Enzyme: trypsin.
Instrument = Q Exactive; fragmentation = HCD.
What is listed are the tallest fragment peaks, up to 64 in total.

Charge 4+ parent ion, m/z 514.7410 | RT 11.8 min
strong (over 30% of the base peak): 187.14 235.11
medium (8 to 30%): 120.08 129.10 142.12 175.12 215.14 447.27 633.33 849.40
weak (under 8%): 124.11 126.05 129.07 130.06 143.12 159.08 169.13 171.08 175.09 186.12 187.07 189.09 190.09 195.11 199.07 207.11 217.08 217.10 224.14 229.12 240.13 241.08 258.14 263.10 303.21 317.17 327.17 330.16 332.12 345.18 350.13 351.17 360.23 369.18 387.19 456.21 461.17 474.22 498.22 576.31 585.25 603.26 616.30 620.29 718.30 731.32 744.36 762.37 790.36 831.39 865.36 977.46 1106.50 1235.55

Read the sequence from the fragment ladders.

Neutral precursor mass: 2054.935 Da, from m/z 514.7410 at charge 4+.

The y series is read from the C-terminus and starts from water plus a proton (19.018):
y1 175.12: +156.10 = R
y2 303.21: +128.09 = K
y3 360.23: +57.02 = G
y4 447.27: +87.04 = S
y5 576.31: +129.04 = E
y6 633.33: +57.02 = G
y7 762.37: +129.04 = E
y8 849.40: +87.03 = S
y9 977.46: +128.06 = Q
y10 1106.50: +129.04 = E
y11 1235.55: +129.05 = E
What remains between the final y ion and the whole peptide (MH+)? 820.39 = an unassigned stretch

b ions: N-terminus first, starting mass one proton (1.007):
b2 215.14: +214.13 = perhaps L/I + T (order unknown)
b3 330.16: +115.02 = D

Joining the ladders at b 330.16 and y 1235.55: 491.24 = an unassigned stretch

Putting the steps together: [gap 214.13]D[gap 491.24]EEQSEGESGKR. This is not a full sequence.

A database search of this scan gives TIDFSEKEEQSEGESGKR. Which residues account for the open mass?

TI accounts for the 214.13 gap (calc. 214.132).
FSEK accounts for the 491.24 gap (calc. 491.238).
Total: 2054.939 Da calculated, 2054.935 Da from the precursor.

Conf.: 0.99
Peak assignments: 175.12 y(1) | 303.21 y(2) | 360.23 y(3) | 447.27 y(4) | 224.14 y(4)++ | 576.31 y(5) | 633.33 y(6) | 317.17 y(6)++ | 762.37 y(7) | 849.40 y(8) | 977.46 y(9) | 1106.50 y(10) | 1235.55 y(11) | 790.36 y(14)++ | 215.14 b(2) | 330.16 b(3) | 616.30 y(6)-NH3 | 744.36 y(7)-H2O | 831.39 y(8)-H2O | 187.14 a(2) | 159.08 int(EG-CO) | 186.12 int(GK) | 187.07 int(EG) | 189.09 int(SE-CO) | 199.07 int(SE-H2O) | 207.11 int(FS-CO) | 217.08 int(SE) | 217.10 int(FS-H2O) | 229.12 int(ID) | 235.11 int(FS) | 240.13 int(EK-H2O) | 258.14 int(EK) | 263.10 int(DF) | 327.17 int(SEK-H2O) | 332.12 int(DFS-H2O) | 345.18 int(SEK) | 350.13 int(DFS) | 369.18 int(EKE-H2O) | 387.19 int(EKE) | 474.22 int(SEKE) | 120.08 immonium F